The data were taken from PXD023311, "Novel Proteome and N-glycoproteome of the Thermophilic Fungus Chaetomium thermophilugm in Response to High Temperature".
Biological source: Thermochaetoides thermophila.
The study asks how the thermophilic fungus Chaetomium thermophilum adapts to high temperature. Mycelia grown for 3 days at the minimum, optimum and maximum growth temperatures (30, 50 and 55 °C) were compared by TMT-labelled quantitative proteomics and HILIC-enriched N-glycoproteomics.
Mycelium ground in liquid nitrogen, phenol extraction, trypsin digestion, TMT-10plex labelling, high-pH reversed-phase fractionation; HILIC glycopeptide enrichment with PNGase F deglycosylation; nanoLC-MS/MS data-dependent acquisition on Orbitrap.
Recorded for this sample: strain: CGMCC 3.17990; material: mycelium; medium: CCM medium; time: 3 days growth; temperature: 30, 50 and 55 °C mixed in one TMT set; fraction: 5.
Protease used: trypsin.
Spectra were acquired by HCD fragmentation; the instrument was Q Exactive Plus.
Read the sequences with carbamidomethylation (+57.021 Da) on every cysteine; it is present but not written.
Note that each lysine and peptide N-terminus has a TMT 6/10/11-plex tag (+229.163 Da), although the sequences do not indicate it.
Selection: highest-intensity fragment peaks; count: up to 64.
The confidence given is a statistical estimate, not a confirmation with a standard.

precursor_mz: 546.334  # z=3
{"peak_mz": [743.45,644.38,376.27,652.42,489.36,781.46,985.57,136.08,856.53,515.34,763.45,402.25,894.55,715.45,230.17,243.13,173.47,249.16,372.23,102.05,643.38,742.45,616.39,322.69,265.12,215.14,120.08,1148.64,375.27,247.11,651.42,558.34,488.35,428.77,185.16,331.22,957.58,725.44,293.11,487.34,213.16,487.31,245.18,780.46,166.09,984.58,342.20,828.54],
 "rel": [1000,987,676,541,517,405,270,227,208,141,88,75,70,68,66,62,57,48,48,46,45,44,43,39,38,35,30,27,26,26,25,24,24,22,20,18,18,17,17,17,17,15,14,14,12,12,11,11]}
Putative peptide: TAIEVIEYIK
Estimated confidence: 99%
Molecular formula: C71[13C]8H131N13[15N]2O21
Monoisotopic mass: 1635.9853 Da
Source protein: homocitrate synthase (CTHT_0044760, G0S969)
Protein positions: 151-160
Protein's organism: Chaetomium thermophilum
Neutral mass: 1635.980 Da
Residues the ladder does not order: none
Matched peaks:
b5	743.45
b4	644.38
y1	376.27
y3	652.42
y2	489.36
y4	781.46
b7	985.57
imm(Y)	136.08
b6	856.53
b3	515.34
y4-H2O	763.45
b2	402.25
y5	894.55
a5	715.45
tag ion	230.17
IE internal	243.13
imm(E)	102.05
a4	616.39
EY-CO internal	265.12
IE-CO internal	215.14
b8	1148.64
VI-CO internal	185.16
b1	331.22
a7	957.58
b5-H2O	725.44
EY internal	293.11
a3	487.34
VI internal	213.16
y2++	245.18
IEV internal	342.20
a6	828.54